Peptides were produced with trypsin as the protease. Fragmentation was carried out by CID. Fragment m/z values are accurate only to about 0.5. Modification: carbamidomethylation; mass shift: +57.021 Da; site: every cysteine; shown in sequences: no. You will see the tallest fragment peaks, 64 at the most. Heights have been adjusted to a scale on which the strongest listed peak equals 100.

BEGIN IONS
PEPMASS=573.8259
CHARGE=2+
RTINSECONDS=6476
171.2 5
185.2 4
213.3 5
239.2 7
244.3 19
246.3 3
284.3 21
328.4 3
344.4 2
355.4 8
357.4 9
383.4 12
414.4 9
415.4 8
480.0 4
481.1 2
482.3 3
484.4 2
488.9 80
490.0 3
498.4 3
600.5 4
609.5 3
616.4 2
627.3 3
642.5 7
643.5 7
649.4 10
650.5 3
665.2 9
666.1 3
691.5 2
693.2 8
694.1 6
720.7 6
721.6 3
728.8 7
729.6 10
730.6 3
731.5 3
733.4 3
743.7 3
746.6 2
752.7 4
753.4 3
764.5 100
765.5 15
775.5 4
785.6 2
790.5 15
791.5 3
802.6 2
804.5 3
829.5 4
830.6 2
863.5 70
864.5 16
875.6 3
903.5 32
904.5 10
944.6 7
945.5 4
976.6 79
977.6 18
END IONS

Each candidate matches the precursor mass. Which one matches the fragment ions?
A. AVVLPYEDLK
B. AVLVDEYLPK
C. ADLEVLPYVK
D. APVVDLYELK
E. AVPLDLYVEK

The answer is AVLVDEYLPK, option B.

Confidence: 99%
Marked peaks: 244.3 (y_2) | 357.4 (y_3) | 649.4 (y_5) | 764.5 (y_6) | 863.5 (y_7) | 976.6 (y_8) | 488.9 (y_8^2) | 171.2 (b_2) | 284.3 (b_3) | 383.4 (b_4) | 498.4 (b_5) | 627.3 (b_6) | 790.5 (b_7) | 903.5 (b_8) | 355.4 (a_4) | 650.5 (y_5 isotope) | 765.5 (y_6 isotope) | 791.5 (b_7 isotope) | 864.5 (y_7 isotope) | 904.5 (b_8 isotope) | 977.6 (y_8 isotope)